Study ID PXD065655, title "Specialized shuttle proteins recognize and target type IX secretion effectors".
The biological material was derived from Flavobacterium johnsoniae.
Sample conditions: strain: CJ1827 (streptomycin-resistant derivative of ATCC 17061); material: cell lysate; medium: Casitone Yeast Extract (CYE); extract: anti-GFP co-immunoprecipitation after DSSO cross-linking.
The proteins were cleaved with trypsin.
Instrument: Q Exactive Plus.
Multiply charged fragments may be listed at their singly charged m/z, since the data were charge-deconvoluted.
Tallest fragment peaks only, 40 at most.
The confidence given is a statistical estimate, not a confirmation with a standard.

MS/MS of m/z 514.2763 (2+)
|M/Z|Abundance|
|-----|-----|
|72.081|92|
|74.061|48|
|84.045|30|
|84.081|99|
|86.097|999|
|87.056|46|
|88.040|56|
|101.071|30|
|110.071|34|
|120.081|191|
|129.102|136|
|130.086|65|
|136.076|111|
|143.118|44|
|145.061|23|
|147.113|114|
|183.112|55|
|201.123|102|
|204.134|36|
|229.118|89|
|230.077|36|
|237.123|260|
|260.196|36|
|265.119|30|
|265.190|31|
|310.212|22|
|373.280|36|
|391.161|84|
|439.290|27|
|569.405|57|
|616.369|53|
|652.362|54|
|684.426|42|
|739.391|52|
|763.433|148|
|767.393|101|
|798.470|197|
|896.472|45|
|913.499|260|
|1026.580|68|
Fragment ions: a1+ 74.06, imm. K-NH3 84.08, imm. L/I 86.10, imm. F 120.08, y1-H2O+ 129.10, y1-NH3+ 130.09, imm. Y 136.08, y1+ 147.11, a2+ 237.12, y2+ 260.20, b2+ 265.12, y3+ 373.28, int(FAD(cam)) 391.16, y5+ 616.37, y6+ 763.43
Interpretation: TYFAD(cam)ILK
Conf.: likely, 75%
Lower-ranked matches: none
Precursor neutral mass: 1026.538 Da